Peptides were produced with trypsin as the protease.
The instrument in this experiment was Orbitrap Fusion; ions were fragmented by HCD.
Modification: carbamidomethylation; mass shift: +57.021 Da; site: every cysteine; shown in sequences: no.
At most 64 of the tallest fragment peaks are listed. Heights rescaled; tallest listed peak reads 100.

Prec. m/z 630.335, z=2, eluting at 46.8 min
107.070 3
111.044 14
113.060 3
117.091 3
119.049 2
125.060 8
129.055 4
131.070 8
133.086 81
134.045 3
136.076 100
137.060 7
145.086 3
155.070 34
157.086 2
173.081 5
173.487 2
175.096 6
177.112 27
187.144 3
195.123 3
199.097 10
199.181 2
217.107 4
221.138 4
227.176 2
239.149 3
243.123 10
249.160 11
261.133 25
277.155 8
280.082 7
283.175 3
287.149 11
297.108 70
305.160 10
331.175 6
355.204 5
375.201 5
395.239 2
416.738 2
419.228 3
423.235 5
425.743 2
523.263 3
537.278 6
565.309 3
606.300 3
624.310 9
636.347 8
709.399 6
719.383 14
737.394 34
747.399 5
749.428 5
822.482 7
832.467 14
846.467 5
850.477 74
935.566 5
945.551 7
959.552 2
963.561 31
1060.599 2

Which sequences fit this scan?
{"TIAHNSLLIYD": "near certain"}

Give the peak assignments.
134.045 = y1+, 136.076 = Y immonium, 187.144 = a2+, 199.181 = int LL-CO, 227.176 = int LL, 249.160 = int IY-CO, 277.155 = int IY, 297.108 = y2+, 395.239 = a4+, 416.738 = b8-H2O++, 423.235 = b4+, 425.743 = b8++, 537.278 = b5+, 606.300 = b6-H2O+, 624.310 = b6+, 709.399 = a7+, 719.383 = b7-H2O+, 737.394 = b7+, 822.482 = a8+, 832.467 = b8-H2O+, 850.477 = b8+, 935.566 = a9+, 945.551 = b9-H2O+, 963.561 = b9+

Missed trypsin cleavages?
There are none.

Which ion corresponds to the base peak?
The peak at m/z 136.076 comes from Y immonium, that is, the immonium ion of tyrosine.

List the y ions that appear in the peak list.
y1 and y2.

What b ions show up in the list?
b4, b5, b6, b7, b8 and b9.